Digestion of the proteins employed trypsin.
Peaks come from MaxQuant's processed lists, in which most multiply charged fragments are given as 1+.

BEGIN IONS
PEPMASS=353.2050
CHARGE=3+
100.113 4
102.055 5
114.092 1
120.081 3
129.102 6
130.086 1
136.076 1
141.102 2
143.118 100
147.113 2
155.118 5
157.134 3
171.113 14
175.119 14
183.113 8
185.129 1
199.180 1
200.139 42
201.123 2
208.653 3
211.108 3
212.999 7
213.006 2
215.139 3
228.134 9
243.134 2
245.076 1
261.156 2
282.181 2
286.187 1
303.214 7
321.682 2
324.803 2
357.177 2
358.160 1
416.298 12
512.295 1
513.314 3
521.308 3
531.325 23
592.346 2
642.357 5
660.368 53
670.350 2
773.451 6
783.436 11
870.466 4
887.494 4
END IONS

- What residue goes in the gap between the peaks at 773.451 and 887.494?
  Gap: 114.043 | Match: asparagine (N) | Residue mass: 114.043

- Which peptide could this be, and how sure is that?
  GLNLEDIKR
Confidence in the match: 0.99

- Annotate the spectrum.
  102.055 = Imm-E | 143.118 = a2 | 171.113 = b2 | 175.119 = y1 | 200.139 = y3-NH3 2+ | 208.653 = y3 2+ | 215.139 = LE-CO internal | 228.134 = LN internal | 243.134 = LE internal | 245.076 = ED internal | 286.187 = y2-NH3 | 303.214 = y2 | 321.682 = y5-H2O 2+ | 357.177 = NLE internal | 358.160 = LED internal | 416.298 = y3 | 513.314 = y4-H2O | 531.325 = y4 | 642.357 = y5-H2O | 660.368 = y5 | 773.451 = y6 | 870.466 = y7-NH3 | 887.494 = y7

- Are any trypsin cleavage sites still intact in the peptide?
  Yes; the enzyme missed 1, after K8.

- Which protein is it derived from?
  Uncharacterized protein LOC104217591 (LOC104217591, A0A1U7VW52, Nicotiana sylvestris), residues 422 to 430 (not unique: other genes encoding it, 3).

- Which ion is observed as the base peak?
  The ion observed at m/z 143.118 is a2. It represents the first 2 residues (GL), charge 1+, minus CO.